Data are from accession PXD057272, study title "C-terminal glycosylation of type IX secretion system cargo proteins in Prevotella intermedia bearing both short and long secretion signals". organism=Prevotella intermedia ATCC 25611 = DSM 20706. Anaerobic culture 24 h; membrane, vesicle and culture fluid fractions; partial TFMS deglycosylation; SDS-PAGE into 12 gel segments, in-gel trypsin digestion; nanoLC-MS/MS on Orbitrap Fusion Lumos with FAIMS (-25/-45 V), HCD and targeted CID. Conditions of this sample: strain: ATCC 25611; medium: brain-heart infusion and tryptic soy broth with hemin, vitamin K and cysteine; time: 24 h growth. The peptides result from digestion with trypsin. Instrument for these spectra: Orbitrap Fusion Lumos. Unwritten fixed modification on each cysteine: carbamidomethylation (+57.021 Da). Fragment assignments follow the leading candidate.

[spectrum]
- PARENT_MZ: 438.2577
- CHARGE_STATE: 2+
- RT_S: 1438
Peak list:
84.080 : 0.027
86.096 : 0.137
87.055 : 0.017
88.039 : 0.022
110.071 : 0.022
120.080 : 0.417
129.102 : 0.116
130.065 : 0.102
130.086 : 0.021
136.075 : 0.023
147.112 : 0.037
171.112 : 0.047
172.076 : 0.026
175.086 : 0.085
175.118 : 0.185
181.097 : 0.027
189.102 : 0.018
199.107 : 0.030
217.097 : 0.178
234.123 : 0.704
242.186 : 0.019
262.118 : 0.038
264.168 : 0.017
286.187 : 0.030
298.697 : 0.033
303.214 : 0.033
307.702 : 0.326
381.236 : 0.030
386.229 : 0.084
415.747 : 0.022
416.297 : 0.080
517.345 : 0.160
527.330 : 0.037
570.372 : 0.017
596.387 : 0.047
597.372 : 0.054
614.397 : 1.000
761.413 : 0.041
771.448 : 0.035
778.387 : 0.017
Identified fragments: 84.080 Imm-K-NH3 | 86.096 Imm-L/I | 87.055 a1 | 120.080 Imm-F | 171.112 internal PT-CO | 175.118 y1 | 181.097 internal PT-H2O | 199.107 internal PT | 234.123 a2 | 242.186 internal IK | 262.118 b2 | 286.187 y2-NH3 | 298.697 y5-H2O 2+ | 303.214 y2 | 307.702 y5 2+ | 381.236 y6 2+ | 416.297 y3 | 517.345 y4 | 596.387 y5-H2O | 597.372 y5-NH3 | 614.397 y5
Proposed peptide: NFPTIKR (high, 99%)
Modified residues: none
Formula: C40H66N12O10
Explained intensity: 79%